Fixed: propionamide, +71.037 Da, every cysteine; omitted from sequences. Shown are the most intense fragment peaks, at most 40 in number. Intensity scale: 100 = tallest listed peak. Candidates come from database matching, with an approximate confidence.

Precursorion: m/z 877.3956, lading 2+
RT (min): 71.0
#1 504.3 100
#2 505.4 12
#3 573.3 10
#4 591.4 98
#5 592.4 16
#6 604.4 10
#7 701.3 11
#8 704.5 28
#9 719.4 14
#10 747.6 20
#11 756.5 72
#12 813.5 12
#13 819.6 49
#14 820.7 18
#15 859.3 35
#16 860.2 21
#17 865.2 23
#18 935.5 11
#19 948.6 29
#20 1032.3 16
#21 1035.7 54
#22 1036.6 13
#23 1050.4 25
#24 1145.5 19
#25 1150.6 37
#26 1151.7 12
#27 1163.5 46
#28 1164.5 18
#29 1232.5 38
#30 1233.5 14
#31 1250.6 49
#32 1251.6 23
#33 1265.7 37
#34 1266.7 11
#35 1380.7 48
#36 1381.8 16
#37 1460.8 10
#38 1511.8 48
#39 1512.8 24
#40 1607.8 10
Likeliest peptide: LEMDDDSEDLSPLFK (confident)
Molecular formula: C75H116N16O30S | Mass error: +0.1 ppm | Backbone bonds with an ion: 12 of 14 | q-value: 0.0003 | Source protein: Large ribosomal subunit assembly factor BipA (bipA, Q185Q6) | Position in protein: 176-190 | Species: Clostridioides difficile | Measured neutral mass: 1752.777 Da | Order taken from the database: L1-E2, P12-L13
Ion assignments: 504.3: y4, 505.4: y4 isotope, 591.4: y5, 592.4: y5 isotope, 604.4: b5, 701.3: b6-18, 704.5: y6, 719.4: b6, 747.6: y13-18^2, 756.5: y13^2, 819.6: y7, 820.7: y7 isotope, 935.5: b8, 948.6: y8, 1032.3: b9-18, 1035.7: y9, 1036.6: y9 isotope, 1050.4: b9, 1145.5: b10-18, 1150.6: y10, 1151.7: y10 isotope, 1163.5: b10, 1164.5: b10 isotope, 1232.5: b11-18, 1233.5: b11-18 isotope, 1250.6: b11, 1251.6: b11 isotope, 1265.7: y11, 1266.7: y11 isotope, 1380.7: y12, 1381.8: y12 isotope, 1460.8: b13, 1511.8: y13, 1512.8: y13 isotope, 1607.8: b14

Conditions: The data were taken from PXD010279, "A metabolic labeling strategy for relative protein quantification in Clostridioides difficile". Sampled organism(s): Clostridioides difficile 630. Sample conditions: strain: 630Δerm; material: cells; extract: cytosolic protein fraction; medium: brain heart infusion (BHI) complex medium; time: late exponential phase; internal standard: 15N-labelled cells grown on 15N-CDCM. The protease here was trypsin. Precursors were fragmented using CID; instrument: LTQ Orbitrap Velos. Expect fragment mass errors of up to 0.5 m/z.